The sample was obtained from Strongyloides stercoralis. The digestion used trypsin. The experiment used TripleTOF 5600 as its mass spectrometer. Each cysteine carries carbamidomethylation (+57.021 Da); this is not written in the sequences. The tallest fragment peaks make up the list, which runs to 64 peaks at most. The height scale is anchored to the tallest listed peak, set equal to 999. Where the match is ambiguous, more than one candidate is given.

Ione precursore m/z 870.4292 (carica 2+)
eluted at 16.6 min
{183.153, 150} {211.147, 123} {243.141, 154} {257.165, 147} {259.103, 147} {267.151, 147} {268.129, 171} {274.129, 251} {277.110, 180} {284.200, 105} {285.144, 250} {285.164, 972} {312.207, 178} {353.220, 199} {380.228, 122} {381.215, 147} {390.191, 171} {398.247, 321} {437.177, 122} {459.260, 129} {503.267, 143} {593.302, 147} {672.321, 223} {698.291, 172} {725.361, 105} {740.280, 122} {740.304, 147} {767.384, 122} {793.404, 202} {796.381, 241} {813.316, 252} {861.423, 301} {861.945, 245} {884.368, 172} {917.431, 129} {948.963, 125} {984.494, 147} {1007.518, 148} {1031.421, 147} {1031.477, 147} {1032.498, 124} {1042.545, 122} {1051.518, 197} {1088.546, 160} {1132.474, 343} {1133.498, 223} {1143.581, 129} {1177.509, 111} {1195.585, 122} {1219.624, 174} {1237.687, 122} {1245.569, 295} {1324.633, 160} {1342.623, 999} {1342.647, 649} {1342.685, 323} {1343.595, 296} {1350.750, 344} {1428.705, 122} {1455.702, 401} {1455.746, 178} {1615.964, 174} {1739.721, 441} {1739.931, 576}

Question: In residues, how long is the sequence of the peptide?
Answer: It contains 16 residues.

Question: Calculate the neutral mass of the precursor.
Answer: 1738.844 Da. Working: subtract the proton mass 1.00728 from the m/z, then multiply by 2.

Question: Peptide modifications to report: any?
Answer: No modification to report.

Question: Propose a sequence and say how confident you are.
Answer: QGVLPLTFADSADYDK, secure, 99%

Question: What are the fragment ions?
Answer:
1342.623 y(12)
1455.702 y(13)
1132.474 y(10)
398.247 b(4)
861.423 prec-H2O²⁺
1245.569 y(11)
813.316 y(7)
698.291 y(6)
884.368 y(8)
268.129 b(3)-NH3
1031.421 y(9)
257.165 a(3)
381.215 b(4)-NH3
459.260 int PLTF
380.228 b(4)-H2O
1042.545 b(10)

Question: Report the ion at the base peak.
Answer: m/z 1342.623 is identified as y(12), representing the last 12 residues (PLTFADSADYDK), charge 1+.

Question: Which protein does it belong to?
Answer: Protein-lysine N-methyltransferase (A0AAF5DHN0), residues 696 to 711 (not unique: other genes encoding it, 1).

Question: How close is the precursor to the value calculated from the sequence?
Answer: Computed m/z 870.4280, giving +1.4 ppm error.